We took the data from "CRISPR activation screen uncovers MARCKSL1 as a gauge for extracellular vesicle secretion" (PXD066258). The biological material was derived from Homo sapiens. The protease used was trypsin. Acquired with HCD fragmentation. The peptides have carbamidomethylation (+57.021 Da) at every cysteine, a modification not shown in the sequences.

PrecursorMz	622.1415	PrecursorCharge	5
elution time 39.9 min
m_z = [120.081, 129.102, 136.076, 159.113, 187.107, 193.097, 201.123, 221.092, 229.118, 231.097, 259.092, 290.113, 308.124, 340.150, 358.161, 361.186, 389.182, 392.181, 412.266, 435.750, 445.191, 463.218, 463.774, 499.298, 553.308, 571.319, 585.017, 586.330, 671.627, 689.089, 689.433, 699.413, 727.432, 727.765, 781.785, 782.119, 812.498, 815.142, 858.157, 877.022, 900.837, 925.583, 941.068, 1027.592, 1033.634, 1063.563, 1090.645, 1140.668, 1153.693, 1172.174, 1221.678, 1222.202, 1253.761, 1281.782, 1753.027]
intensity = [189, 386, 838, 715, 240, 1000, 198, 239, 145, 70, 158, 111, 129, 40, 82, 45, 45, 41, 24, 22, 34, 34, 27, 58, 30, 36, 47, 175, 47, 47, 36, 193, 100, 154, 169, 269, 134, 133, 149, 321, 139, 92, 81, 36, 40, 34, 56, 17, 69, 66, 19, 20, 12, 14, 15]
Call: GYSVEEVYDLAKPFGGLKDILILSSHKK (99%)
PTMs: none; Chemical formula: C144H228N34O42; Monoisotopic mass: 3105.6750 Da; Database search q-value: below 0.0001; Observed mass: 3105.671 Da
Annotation: 193.097 -> a2, 136.076 -> Y immonium, 159.113 -> SV-CO internal, 129.102 -> y1-H2O, 877.022 -> y16++, 782.119 -> y21+++ iso1, 187.107 -> SV internal, 221.092 -> b2, 201.123 -> LS internal, 699.413 -> y6, 120.081 -> F immonium, 586.330 -> y5, 781.785 -> y21+++, 259.092 -> EE internal, 727.765 -> y20+++ iso1, 229.118 -> VE internal, 900.837 -> y24+++, 812.498 -> y7, 308.124 -> b3, 290.113 -> b3-H2O, 727.432 -> y20+++, 925.583 -> y8, 358.161 -> VEE internal, 941.068 -> y17++, 231.097 -> EE-CO internal, 1153.693 -> y10, 1172.174 -> y21++, 499.298 -> y4, 1090.645 -> y20++, 585.017 -> y16+++, 689.089 -> y19+++, 389.182 -> b4-H2O, 392.181 -> EVY internal, 340.150 -> VEE-H2O internal, 463.218 -> YDLA internal, 445.191 -> SVEE internal, 412.266 -> y3, 1753.027 -> y16, 1281.782 -> y11